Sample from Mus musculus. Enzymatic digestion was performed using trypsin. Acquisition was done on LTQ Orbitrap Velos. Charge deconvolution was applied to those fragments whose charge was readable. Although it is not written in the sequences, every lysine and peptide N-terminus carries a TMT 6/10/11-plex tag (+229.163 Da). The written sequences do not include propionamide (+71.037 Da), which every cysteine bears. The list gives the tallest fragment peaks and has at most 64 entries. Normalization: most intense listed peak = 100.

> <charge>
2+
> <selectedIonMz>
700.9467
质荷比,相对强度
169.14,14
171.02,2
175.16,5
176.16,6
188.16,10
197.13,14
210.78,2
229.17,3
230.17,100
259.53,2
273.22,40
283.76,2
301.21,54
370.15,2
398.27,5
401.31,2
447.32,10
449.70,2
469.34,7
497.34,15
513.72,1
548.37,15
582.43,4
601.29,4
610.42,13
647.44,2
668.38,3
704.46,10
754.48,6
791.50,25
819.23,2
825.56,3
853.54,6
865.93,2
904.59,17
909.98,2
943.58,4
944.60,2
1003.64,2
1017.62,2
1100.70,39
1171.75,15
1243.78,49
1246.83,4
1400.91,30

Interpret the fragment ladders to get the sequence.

With a charge of 2+, the precursor at m/z 700.9467 amounts to 1399.879 Da as a neutral molecule.

The y-ion series, read from the C-terminus, with a start of 19.018 (water plus a proton):
y2 447.32: +428.30 = a gap that may be A + K(+229.16) (this step gives no order)
y3 548.37: +101.05 = T
y4 647.44: +99.07 = V
y5 704.46: +57.02 = G
y6 791.50: +87.04 = S
y7 904.59: +113.09 = L/I
y9 1100.70: +196.11 = a gap that may be P + V (this step gives no order)
Remaining mass between the last y ion and MH+: 300.19 = A with the terminal +229.16

b ions, from the N-terminus, starting at a proton (1.007):
b1 301.21: +300.20 = A with the terminal +229.16
b2 398.27: +97.06 = P
b3 497.34: +99.07 = V
b4 610.42: +113.08 = L/I
b6 754.48: +144.06 = a gap that may be G + S (this step gives no order)

Combined: APVLSGVT(428.30 Da). These steps give only the mass of each gap. L = Leu or Ile.

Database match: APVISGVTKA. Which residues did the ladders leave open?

K[+229.1629]A accounts for the 428.30 gap (calc. 428.295).
Its calculated mass is 1399.880 Da, and the precursor gives 1399.879.

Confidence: secure, 99%
Peak assignments: cleaved tag = 230.17, b1+ = 301.21, a1+ = 273.22, y9+ = 1100.70, precursor+ = 1400.91, y6+ = 791.50, y7+ = 904.59, b3+ = 497.34, y3+ = 548.37, internal PV-CO = 169.14, internal PV = 197.13, b4+ = 610.42, y5+ = 704.46, y2+ = 447.32, a3+ = 469.34, b6+ = 754.48, b2+ = 398.27, a4+ = 582.43, y4+ = 647.44